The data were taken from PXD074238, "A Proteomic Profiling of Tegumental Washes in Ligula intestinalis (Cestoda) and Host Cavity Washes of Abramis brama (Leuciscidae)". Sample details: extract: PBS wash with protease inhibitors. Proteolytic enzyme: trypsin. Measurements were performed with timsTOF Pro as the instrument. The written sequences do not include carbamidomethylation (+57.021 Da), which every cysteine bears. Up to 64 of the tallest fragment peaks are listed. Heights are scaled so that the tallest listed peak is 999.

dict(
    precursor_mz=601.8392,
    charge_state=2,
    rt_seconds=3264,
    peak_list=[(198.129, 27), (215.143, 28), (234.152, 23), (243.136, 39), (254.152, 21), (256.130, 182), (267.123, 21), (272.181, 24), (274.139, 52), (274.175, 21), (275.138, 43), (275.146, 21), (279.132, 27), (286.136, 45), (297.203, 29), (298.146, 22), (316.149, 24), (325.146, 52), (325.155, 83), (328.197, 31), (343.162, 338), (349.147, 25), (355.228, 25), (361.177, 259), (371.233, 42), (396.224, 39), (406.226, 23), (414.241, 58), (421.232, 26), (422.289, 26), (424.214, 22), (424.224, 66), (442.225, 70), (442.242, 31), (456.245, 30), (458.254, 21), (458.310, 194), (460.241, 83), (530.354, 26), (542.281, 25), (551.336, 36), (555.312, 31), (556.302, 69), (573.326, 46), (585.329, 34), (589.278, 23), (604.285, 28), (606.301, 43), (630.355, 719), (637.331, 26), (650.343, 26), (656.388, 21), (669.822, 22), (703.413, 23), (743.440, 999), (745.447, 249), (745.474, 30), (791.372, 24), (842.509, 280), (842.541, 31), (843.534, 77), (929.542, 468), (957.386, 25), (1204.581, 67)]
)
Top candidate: SSVSVIGDILGR (prob. 50%); SSVSVLGDILGR (prob. 50%)
Leucine and isoleucine cannot be told apart here.
Neutral mass: 1201.664 Da
Matched peaks (top candidate): 256.130 -> b3-H2O | 274.139 -> b3 | 328.197 -> y3-NH3 | 343.162 -> b4-H2O | 361.177 -> b4 | 442.225 -> b5-H2O | 458.310 -> y4 | 460.241 -> b5 | 555.312 -> b6-H2O | 573.326 -> b6 | 743.440 -> y7 | 842.509 -> y8 | 929.542 -> y9